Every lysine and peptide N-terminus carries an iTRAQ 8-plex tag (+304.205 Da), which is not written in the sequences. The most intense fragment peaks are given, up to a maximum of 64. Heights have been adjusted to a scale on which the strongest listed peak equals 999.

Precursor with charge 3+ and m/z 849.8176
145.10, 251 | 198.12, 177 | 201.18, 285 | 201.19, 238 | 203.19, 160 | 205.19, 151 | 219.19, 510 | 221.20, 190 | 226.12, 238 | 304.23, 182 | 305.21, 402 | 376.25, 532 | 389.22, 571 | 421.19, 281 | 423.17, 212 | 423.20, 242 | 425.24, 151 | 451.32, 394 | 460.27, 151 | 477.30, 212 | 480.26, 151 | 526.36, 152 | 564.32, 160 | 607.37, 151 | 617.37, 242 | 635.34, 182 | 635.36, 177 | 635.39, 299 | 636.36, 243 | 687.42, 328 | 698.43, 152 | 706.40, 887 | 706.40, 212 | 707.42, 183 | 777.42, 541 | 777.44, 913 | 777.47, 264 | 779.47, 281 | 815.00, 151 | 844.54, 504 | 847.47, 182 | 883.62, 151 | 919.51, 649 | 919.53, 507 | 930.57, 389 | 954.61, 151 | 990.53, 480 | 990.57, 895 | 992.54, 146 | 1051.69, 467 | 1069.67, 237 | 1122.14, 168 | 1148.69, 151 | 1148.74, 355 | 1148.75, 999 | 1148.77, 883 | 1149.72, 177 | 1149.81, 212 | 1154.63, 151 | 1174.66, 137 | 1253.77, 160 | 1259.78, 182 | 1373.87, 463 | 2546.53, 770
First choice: ATSAAAAAAPSPQPPAKK
Chance of being right: 99%
Modified residues: only the fixed ones; Calculated mass: 2546.4948 Da; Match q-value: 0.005; Specificity: one end was not made by the enzyme; Residues whose order the peaks leave open: P10-S11, P12-Q13, P15-A16
Annotation: 451.32 [y1 +K]; 883.62 [y2 +K]; 1051.69 [y4 +PA]; 526.36 [y4(2+)]; 1148.75 [y5 +P]; 1373.87 [y7 +PQ]; 779.47 [y9(2+) +PS]; 815.00 [y10(2+) +A]; 376.25 [b1 +A]; 477.30 [b2 +T]; 564.32 [b3 +S]; 635.36 [b4 +A]; 706.40 [b5 +A]; 777.44 [b6 +A]; 919.51 [b8 +AA]; 990.57 [b9 +A]; 1259.78 [y6-NH3]; 617.37 [b4-H2O]; 607.37 [a4]; 305.21 [cleaved tag]

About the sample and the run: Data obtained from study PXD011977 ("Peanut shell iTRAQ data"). Sample origin: Arachis hypogaea. Sample details: run type: fraction series; material: shell; extract: high-pH reversed-phase peptide fraction; itraq channels: mixed treatment conditions. Digestion enzyme: trypsin. Acquisition was done on TripleTOF 5600.